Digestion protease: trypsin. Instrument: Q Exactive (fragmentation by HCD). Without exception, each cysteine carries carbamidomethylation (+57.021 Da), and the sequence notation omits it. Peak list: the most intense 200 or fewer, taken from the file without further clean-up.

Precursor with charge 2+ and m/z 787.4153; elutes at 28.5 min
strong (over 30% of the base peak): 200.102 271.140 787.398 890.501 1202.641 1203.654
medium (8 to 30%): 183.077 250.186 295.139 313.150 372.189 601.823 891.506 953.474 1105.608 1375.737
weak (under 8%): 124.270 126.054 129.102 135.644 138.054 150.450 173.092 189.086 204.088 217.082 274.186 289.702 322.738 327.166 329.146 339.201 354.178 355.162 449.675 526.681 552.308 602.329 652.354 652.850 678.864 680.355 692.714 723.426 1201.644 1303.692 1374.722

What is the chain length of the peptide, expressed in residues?
Peptide length = 15 residues.

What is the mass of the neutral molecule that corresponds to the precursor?
1572.816 Da = 2 × (m/z − 1.00728).

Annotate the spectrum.
y2 (250.19), y5 (552.31), y6 (680.36), y8 (890.50), y10 (1105.61), y11 (1202.64), y11++ (601.82), y12 (1303.69), y12++ (652.35), y13 (1374.72), b2 (200.10), b3 (271.14), b4 (372.19), y13-H2O++ (678.86), b2-NH3 (183.08), b4-H2O (354.18), b4-NH3 (355.16), internal-AT (173.09), internal-PSQ-H2O (295.14), internal-PSQ (313.15), internal-QPL (339.20), y11++ isotope (602.33), y12++ isotope (652.85), y8 isotope (891.51), y11 isotope (1203.65), y13 isotope (1375.74)

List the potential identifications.
AQATPSQPLQSSQPK(+6.02)
Estimated probability: 0.99